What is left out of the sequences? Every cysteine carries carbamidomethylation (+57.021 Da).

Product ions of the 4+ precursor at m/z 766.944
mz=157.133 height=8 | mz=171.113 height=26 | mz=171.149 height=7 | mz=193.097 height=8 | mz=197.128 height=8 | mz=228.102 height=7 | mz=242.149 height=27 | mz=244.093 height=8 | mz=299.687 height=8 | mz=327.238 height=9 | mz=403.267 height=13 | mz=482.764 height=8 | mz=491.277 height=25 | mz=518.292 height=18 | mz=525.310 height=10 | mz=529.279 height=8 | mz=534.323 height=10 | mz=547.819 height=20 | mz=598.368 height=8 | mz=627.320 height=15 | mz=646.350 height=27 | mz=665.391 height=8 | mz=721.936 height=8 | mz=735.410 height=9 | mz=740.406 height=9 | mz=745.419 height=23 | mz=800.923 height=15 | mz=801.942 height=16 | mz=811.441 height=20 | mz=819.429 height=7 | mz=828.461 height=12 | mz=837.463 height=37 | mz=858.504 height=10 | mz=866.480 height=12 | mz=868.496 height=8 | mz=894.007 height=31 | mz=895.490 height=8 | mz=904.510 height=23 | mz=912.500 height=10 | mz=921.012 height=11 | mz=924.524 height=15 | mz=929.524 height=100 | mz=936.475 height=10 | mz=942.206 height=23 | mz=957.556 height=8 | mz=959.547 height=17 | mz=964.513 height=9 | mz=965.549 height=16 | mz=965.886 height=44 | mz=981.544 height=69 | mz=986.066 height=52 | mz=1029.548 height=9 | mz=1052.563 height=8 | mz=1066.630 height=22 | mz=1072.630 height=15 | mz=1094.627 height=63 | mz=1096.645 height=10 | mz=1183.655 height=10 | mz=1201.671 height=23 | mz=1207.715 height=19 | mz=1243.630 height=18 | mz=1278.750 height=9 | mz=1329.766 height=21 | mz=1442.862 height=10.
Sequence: GLAILRNENIIALACIKELTLVQDQKK
Posterior probability: 0.99
Elemental formula: C135H238N38O40S; Monoisotopic mass: 3063.7478 Da; Bond coverage: 19 of 26; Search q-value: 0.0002; Neutral mass: 3063.747 Da; Order not fixed by the main ion series: G1-L2, R6-N9, Q25-K27
Peak annotations: 171.113 is b2; 242.149 is b3; 244.093 is internal NE; 403.267 is y3; 482.764 is b9-NH3++; 491.277 is b9++; 518.292 is y4; 547.819 is b10++; 646.350 is y5; 665.391 is y11++; 721.936 is y12++; 745.419 is y6; 801.942 is y13++; 828.461 is y14-H2O++; 837.463 is y14++; 858.504 is y7; 866.480 is y22+++; 868.496 is b16++; 894.007 is y15++; 921.012 is y16-NH3++; 929.524 is y16++; 959.547 is y8; 964.513 is b9-NH3; 965.549 is y25+++; 965.886 is y25+++ iso1; 981.544 is b9; 986.066 is y17++; 1066.630 is a10; 1072.630 is y9; 1094.627 is b10; 1183.655 is y10-H2O; 1201.671 is y10; 1207.715 is b11; 1278.750 is b12; 1329.766 is y11; 1442.862 is y12

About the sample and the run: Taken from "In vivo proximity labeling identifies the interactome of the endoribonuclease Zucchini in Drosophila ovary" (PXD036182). The sample derives from Drosophila melanogaster. Experimental condition: material: ovary; extract: streptavidin-enriched biotinylated peptides. The protein sample was treated with trypsin for digestion. Instrument and fragmentation method: Orbitrap Eclipse, HCD.